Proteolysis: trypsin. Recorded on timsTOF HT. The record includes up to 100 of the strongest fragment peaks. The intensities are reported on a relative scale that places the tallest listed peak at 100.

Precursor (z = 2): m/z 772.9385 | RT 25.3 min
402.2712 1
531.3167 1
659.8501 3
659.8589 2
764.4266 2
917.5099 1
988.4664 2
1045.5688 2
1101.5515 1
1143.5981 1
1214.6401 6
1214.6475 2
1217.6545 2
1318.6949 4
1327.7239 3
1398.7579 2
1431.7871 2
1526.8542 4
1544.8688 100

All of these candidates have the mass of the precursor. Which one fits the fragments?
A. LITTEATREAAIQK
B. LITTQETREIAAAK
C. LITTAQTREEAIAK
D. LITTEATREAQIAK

C, sequence LITTAQTREEAIAK. Matched ions (b and y): 5 for A, 6 for B, 12 for C and 7 for D.

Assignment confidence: 0.99
Marked peaks: 402.2712 (y4); 531.3167 (y5); 917.5099 (y8); 1045.5688 (y9); 1217.6545 (y11); 1318.6949 (y12); 659.8501 (y12(2+)); 1431.7871 (y13); 1143.5981 (b10); 1214.6401 (b11); 1327.7239 (b12); 1398.7579 (b13); 764.4266 (precursor-NH3(2+)); 1544.8688 (precursor)